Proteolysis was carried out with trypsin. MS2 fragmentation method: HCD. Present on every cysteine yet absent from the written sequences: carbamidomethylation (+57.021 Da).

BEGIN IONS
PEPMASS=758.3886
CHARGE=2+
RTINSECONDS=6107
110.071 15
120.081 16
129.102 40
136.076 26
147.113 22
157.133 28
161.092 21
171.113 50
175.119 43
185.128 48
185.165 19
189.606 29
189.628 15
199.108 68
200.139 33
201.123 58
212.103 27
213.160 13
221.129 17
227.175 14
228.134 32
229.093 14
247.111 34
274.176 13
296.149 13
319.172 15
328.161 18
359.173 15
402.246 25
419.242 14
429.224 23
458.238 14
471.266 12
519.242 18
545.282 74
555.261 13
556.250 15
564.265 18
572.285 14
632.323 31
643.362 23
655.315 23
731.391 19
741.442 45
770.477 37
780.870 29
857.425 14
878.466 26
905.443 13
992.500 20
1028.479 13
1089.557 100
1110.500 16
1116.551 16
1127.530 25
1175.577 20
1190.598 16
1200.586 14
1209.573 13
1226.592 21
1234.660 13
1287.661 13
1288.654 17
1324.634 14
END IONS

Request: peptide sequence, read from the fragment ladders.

Precursor at m/z 758.3886 and 2+, hence neutral mass 1514.763 Da.

From the C-terminus, the y series, with water plus one proton (19.018) as its origin:
y1 147.113: +128.095 = K
y? 519.242: +372.129 = residues not identified by this step
y? 632.323: +113.081 = L/I
y? 731.391: +99.068 = V
y? 878.466: +147.075 = F
y? 992.500: +114.034 = N
y? 1089.557: +97.057 = P
y? 1190.598: +101.041 = T
y? 1287.661: +97.063 = P
Whole peptide (MH+) minus the last y ion: 228.11 = maybe D + L/I, or E + V, or M + P; order not shown

Putting the steps together: <228.11>PTPNFVL<372.129>K. This is not a full sequence. Mass does not tell L from I, so L stands for either.

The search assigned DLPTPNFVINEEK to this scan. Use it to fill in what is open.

228.11 = DL (calculated 228.111)
372.129 = NEE (calculated 372.128)
Whole peptide: calculated 1514.762 Da, measured 1514.763.

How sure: 0.99
Fragment assignments: 120.081 = imm. F, 129.102 = y1-H2O, 147.113 = y1, 201.123 = a2, 359.173 = internal-PNF, 458.238 = internal-PNFV, 519.242 = y4, 545.282 = y9²⁺, 632.323 = y5, 731.391 = y6, 878.466 = y7, 992.500 = y8, 1089.557 = y9, 1190.598 = y10, 1287.661 = y11, 1288.654 = y11 iso1